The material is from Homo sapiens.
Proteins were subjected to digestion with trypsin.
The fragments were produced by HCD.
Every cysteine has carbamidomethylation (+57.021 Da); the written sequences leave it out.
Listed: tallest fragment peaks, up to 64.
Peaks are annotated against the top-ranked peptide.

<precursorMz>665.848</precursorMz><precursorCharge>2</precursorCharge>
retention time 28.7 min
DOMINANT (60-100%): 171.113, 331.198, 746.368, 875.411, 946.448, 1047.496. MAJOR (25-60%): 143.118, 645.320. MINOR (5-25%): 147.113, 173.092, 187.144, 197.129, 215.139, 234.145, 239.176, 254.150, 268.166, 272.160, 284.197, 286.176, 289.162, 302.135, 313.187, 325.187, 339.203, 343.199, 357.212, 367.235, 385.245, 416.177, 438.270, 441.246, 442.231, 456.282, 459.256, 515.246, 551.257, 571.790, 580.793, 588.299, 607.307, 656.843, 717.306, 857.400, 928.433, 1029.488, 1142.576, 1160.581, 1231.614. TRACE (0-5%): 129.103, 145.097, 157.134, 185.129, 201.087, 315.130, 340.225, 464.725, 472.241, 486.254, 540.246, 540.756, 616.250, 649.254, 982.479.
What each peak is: {"y1-H2O": 129.103, "a2": 143.118, "internal TA-CO": 145.097, "y1": 147.113, "internal AL-CO": 157.134, "b2": 171.113, "internal TA": 173.092, "internal AL": 185.129, "internal LT-CO": 187.144, "internal LT-H2O": 197.129, "internal AQ[Deamidated]": 201.087, "internal LT": 215.139, "y2": 234.145, "internal ALT-H2O": 268.166, "b3": 284.197, "internal ALT": 286.176, "internal TAQ[Deamidated]": 302.135, "y3-H2O": 313.187, "internal GEQ": 315.130, "y3": 331.198, "internal ALTA": 357.212, "b4-H2O": 367.235, "b4": 385.245, "internal TGEQ": 416.177, "b5-H2O": 438.270, "y4-H2O": 441.246, "y4-NH3": 442.231, "b5": 456.282, "y4": 459.256, "y9-H2O^2": 464.725, "y10-H2O^2": 515.246, "y11-H2O^2": 571.790, "y11^2": 580.793, "y5": 588.299, "y12-H2O^2": 607.307, "y6": 645.320, "p-H2O^2": 656.843, "y7": 746.368, "y8-H2O": 857.400, "y8": 875.411, "y9-H2O": 928.433, "y9": 946.448, "b10-H2O": 982.479, "y10-H2O": 1029.488, "y10": 1047.496, "y11-H2O": 1142.576, "y11": 1160.581, "y12": 1231.614}
Candidates, best first:
1. VALTAQ[Deamidated]TGEQPSK (prob. 99%)
PTMs: deamidation on Q6
Explained intensity: 88%
Backbone bonds with an ion: 12 of 12
Source protein: Protein 4.2 (EPB42, P16452)
Protein positions: 59-71
Order taken from the database: none